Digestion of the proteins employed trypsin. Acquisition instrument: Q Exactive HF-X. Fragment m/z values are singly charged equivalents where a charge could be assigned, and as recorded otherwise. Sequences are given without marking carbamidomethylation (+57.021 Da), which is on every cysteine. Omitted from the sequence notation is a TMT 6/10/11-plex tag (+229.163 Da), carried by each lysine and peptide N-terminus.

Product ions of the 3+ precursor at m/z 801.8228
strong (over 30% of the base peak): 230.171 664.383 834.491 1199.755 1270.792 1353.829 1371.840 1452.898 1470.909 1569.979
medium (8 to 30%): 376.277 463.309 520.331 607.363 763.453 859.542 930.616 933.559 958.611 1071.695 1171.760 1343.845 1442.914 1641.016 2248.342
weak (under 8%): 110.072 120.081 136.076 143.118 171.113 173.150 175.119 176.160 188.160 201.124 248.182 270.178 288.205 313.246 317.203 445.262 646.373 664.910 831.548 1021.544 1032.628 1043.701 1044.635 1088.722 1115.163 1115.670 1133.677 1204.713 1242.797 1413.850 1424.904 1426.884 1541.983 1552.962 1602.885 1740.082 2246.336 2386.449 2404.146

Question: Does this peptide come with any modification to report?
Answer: No, none to report.

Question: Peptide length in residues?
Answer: 18 residues in total.

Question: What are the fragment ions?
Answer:
376.277  y1
463.309  y2
520.331  y3
607.363  y4
664.383  y5
763.453  y6
834.491  y7
933.559  y8
1032.628  y9
1133.677  y10
1204.713  y11
317.203  b1
445.262  b2
859.542  b4
958.611  b5
1071.695  b6
1199.755  b7
1270.792  b8
1371.840  b9
1470.909  b10
1569.979  b11
1641.016  b12
1740.082  b13
646.373  y5-H2O
1115.670  y10-H2O
1353.829  b9-H2O
1452.898  b10-H2O
1552.962  b11-NH3
831.548  a4
930.616  a5
1043.701  a6
1171.760  a7
1242.797  a8
1343.845  a9
1442.914  a10
1541.983  a11
143.118  int VA-CO
171.113  int VA
201.124  int TV
230.171  cleaved tag

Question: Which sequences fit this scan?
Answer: SQGKVLQATVVAVGSGSK [0.99]

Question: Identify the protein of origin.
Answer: 10 kDa heat shock protein, mitochondrial (HSPE1, P61604), residues 37 to 54.